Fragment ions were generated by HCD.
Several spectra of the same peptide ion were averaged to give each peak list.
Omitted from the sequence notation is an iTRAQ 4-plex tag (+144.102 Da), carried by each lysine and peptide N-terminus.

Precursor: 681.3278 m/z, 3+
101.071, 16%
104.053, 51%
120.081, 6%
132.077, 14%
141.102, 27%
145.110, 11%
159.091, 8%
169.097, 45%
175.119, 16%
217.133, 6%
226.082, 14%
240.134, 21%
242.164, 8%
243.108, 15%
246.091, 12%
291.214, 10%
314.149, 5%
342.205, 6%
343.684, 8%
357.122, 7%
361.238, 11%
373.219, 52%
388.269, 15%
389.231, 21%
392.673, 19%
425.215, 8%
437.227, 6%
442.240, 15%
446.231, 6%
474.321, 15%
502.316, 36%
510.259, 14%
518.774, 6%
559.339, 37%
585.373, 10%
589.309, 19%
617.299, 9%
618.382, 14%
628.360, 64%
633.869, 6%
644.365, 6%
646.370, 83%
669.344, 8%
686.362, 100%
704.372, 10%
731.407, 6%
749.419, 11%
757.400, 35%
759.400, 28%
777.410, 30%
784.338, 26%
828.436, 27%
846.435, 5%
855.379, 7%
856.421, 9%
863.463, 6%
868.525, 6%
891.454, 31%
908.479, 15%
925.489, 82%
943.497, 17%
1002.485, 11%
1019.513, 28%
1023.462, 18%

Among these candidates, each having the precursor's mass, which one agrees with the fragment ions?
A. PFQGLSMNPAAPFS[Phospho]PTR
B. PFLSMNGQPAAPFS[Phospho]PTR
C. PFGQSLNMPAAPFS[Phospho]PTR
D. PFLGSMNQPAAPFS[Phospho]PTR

Answer: D

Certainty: almost certain
Fragment matches:
ion	m/z
y6-H3PO4	686.362
b5	646.370
y9-H3PO4	925.489
b5-H2O	628.360
y3	373.219
imm M	104.053
int PA	169.097
b4	559.339
b3	502.316
y7-H3PO4	757.400
b7	891.454
b6	777.410
b6-H2O	759.400
b8	1019.513
int PA-CO	141.102
y8-H3PO4	828.436
y6	784.338
int PAA	240.134
b2	389.231
y6 2+	392.673
y5-H3PO4	589.309
y9	1023.462
y1	175.119
imm Q	101.071
a3	474.321
int NQ	243.108
y4-H3PO4	442.240
a5	618.382
int MN	246.091
a2	361.238
a6	749.419
whole tag	145.110
b8-NH3	1002.485
b1	242.164
y6-H3PO4 2+	343.684
y7	855.379
imm F	120.081
a7	863.463